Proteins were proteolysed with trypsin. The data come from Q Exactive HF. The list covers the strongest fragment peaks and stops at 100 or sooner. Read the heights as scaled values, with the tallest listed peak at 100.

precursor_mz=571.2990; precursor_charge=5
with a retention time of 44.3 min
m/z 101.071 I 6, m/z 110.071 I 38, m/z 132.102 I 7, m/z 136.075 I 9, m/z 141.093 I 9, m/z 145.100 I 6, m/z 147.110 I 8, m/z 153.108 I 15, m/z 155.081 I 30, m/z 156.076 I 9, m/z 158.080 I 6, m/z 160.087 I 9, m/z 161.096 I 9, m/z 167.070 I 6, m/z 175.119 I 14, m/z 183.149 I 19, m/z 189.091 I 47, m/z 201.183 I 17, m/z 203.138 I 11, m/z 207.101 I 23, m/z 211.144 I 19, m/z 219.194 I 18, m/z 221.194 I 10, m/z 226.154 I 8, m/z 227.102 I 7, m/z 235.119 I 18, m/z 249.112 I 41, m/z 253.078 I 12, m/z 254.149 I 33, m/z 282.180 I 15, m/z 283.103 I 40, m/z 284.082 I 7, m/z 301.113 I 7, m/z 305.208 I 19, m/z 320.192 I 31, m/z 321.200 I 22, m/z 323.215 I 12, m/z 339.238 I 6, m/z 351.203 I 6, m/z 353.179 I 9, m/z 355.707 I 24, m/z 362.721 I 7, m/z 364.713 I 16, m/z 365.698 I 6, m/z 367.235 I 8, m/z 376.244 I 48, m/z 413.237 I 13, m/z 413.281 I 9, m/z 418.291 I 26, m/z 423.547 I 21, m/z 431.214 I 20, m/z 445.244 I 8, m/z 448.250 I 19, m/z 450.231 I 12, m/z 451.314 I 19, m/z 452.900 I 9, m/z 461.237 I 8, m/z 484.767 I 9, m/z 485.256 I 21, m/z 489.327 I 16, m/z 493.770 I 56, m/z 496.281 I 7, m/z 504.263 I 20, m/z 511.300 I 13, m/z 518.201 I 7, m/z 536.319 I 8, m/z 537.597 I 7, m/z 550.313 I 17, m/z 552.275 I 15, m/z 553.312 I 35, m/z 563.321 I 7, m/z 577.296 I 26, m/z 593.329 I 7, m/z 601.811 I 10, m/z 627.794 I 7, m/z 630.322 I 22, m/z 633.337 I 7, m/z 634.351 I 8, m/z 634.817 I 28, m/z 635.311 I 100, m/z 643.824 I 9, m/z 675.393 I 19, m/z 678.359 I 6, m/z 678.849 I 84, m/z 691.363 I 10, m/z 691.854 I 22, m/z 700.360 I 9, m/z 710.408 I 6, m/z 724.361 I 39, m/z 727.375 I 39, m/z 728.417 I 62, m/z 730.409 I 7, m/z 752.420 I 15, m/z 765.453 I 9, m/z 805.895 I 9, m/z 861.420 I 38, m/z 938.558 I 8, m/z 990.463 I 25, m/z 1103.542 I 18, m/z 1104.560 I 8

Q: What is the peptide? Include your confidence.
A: QGDPHGK[iTRAQ8plex]FDLPPGVLEHFETATR
Posterior probability: 0.99

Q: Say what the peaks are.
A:
y1	175.119
y4	448.250
y5	577.296
y6	724.361
y7	861.420
y7^2	431.214
y8	990.463
y9	1103.542
y9^2	552.275
y10^2	601.811
y11^2	630.322
y12^2	678.849
y12^3	452.900
y13^2	727.375
y13^3	485.256
b3	301.113
b9^2	643.824
b10^2	700.360
b3-H2O	283.103
b5-NH3	518.201
b7-NH3^2	504.263
b9-H2O^2	634.817
b9-NH3^2	635.311
b10-H2O^2	691.363
b10-NH3^2	691.854
a1	101.071
int(PGV)	254.149
int(PPGV)	351.203
int(PGVL)	367.235
int(PPGVLE)	593.329
int(PGVLEH)	633.337
int(GK[iTRAQ8plex]FD)	752.420
Imm-H	110.071